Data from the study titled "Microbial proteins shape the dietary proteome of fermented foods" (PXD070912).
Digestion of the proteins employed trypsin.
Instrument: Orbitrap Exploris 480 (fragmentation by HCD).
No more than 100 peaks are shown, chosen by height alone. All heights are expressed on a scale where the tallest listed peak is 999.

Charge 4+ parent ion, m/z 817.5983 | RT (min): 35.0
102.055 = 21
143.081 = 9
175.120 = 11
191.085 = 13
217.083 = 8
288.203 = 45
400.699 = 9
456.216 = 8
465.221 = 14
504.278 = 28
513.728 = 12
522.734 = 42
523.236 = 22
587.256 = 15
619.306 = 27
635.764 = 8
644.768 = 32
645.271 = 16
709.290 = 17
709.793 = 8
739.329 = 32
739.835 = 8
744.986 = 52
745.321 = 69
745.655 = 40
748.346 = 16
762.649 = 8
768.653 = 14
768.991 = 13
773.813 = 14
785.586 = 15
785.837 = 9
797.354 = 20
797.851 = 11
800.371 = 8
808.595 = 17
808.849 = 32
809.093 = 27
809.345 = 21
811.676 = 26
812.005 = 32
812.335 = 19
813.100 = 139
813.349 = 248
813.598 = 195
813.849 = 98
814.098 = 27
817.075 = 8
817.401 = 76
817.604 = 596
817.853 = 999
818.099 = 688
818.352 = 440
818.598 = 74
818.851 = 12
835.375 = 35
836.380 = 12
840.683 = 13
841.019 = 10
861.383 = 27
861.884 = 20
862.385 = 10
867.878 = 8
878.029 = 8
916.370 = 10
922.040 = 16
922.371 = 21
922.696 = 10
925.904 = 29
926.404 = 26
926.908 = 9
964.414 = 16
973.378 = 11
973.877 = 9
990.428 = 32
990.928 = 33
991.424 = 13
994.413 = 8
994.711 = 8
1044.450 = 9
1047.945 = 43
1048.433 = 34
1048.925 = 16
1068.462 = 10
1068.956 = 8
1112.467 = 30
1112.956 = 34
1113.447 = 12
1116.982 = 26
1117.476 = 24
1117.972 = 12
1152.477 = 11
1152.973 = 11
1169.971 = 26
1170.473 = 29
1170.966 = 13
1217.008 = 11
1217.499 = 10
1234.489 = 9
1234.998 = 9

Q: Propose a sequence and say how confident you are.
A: EERKQEEDEDEEQQRESEESEDSELR (0.99)

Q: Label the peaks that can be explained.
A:
  813.349 p-NH3 4+
  813.598 p-NH3 4+ 13C
  813.100 p-H2O 4+
  813.849 p-NH3 4+ 13C2
  288.203 y2
  1047.945 y17 2+
  522.734 b8 2+
  835.375 y7
  990.928 y16 2+ 13C
  644.768 b10 2+
  990.428 y16 2+
  812.005 b19 3+ 13C
  1112.467 y18 2+
  1170.473 y19 2+ 13C
  925.904 y15 2+
  504.278 y4
  814.098 p-NH3 4+ 13C3
  861.383 y14 2+
  619.306 y5
  926.404 y15 2+ 13C
  811.676 b19 3+
  1169.971 y19 2+
  523.236 b8 2+ 13C
  922.371 b22 3+ 13C
  102.055 a1
  861.884 y14 2+ 13C
  797.354 y13 2+
  812.335 b19 3+ 13C2
  709.290 b11 2+
  922.040 b22 3+
  964.414 y8
  748.346 y6
  645.271 b10 2+ 13C
  587.256 b9 2+
  465.221 b7 2+
  768.653 b18 3+
  773.813 b12 2+
  991.424 y16 2+ 13C2
  1170.966 y19 2+ 13C2
  768.991 b18 3+ 13C
  840.683 b20 3+
  836.380 y7 13C
  513.728 b8-H2O 2+
  1217.008 b19 2+
  175.120 y1
  1152.477 b18 2+
  797.851 y13 2+ 13C
  1152.973 b18 2+ 13C
  862.385 y14 2+ 13C2
  841.019 b20 3+ 13C
  926.908 y15 2+ 13C2
  400.699 b6 2+
  1044.450 b8
  1234.998 y20 2+ 13C
  1234.489 y20 2+
  709.793 b11 2+ 13C
  456.216 b7-H2O 2+
  217.083 internal ES
  635.764 b10-H2O 2+